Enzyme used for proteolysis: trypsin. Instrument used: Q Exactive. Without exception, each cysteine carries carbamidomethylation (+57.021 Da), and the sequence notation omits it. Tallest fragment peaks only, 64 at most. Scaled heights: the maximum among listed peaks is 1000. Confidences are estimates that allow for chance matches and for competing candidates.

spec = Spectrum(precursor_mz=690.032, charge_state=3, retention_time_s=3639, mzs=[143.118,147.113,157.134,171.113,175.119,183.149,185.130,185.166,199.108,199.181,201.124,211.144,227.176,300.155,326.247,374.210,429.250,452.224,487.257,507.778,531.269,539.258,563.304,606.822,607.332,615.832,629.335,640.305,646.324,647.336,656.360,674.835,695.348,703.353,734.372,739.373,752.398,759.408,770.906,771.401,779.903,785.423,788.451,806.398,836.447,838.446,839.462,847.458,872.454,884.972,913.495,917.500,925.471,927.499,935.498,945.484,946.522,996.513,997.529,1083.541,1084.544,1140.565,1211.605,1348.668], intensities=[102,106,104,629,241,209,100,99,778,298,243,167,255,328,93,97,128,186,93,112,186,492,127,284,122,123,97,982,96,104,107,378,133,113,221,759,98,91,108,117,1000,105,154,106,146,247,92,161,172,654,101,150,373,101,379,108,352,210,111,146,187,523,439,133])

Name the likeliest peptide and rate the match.
TPTPIPLHAGSASVVTSGGYR (confidence 99%)

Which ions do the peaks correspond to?
175.12 (y1) | 452.22 (y4) | 539.26 (y5) | 640.31 (y6) | 739.37 (y7) | 838.45 (y8) | 925.47 (y9) | 996.51 (y10) | 1083.54 (y11) | 1140.57 (y12) | 1211.61 (y13) | 1348.67 (y14) | 674.84 (y14(2+)) | 779.90 (y16(2+)) | 836.45 (y17(2+)) | 884.97 (y18(2+)) | 935.50 (y19(2+)) | 199.11 (b2) | 300.16 (b3) | 429.25 (b8(2+)) | 615.83 (b13(2+)) | 563.30 (b12-H2O(2+)) | 606.82 (b13-H2O(2+)) | 656.36 (b14-H2O(2+)) | 171.11 (a2) | 183.15 (int PI-CO) | 201.12 (int VT) | 211.14 (int PI) | 1084.54 (y11+i)

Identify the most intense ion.
The signal at m/z 779.903 is annotated y16(2+): the last 16 residues (PLHAGSASVVTSGGYR), charge 2+.